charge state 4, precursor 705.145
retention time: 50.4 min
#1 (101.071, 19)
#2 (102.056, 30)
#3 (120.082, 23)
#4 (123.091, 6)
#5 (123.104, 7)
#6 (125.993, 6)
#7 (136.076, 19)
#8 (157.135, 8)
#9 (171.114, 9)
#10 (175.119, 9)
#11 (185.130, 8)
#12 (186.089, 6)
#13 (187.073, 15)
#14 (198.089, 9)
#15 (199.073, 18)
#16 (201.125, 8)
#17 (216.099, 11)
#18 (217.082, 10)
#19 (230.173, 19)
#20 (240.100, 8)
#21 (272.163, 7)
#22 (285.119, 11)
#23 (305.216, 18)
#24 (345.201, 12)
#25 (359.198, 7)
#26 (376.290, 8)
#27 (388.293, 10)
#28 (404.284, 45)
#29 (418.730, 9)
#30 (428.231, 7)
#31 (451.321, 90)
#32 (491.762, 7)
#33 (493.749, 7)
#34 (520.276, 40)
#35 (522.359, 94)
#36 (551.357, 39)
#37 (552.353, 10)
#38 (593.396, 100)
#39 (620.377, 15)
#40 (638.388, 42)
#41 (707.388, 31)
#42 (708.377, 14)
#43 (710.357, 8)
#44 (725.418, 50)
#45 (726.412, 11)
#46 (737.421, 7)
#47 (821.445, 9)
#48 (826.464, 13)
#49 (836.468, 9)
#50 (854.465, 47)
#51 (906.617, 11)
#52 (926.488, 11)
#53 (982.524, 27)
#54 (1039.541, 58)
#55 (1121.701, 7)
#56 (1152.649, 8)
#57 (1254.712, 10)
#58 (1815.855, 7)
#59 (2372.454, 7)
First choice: [TMTpro]-VFSSEQGLGESSALSQSIIAAK[TMTpro] (firm)
Monoisotopic mass: 2816.5417 Da
Taxon: Mus musculus
Annotation: y3 (593.396), y2 (522.359), y1 (451.321), b7 (1039.541), b4 (725.418), b5 (854.465), b1 (404.284), b3 (638.388), b2 (551.357), imm. E (102.056), b6 (982.524), imm. F (120.082), imm. Q (101.071), internal SE-H2O (199.073), tag ion (305.216), b3-H2O (620.377), internal GE (187.073), a5 (826.464), internal SQ (216.099), internal SE (217.082), internal SQ-H2O (198.089), internal GL (171.114), internal LS (201.125), a1 (376.290), internal AL (185.130), internal AL-CO (157.135), internal SAL (272.163), internal QG (186.089)

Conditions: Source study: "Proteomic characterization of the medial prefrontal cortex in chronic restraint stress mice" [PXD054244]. Sampled organism(s): Mus musculus. For digestion, trypsin was used. The instrument used was Orbitrap Fusion Lumos.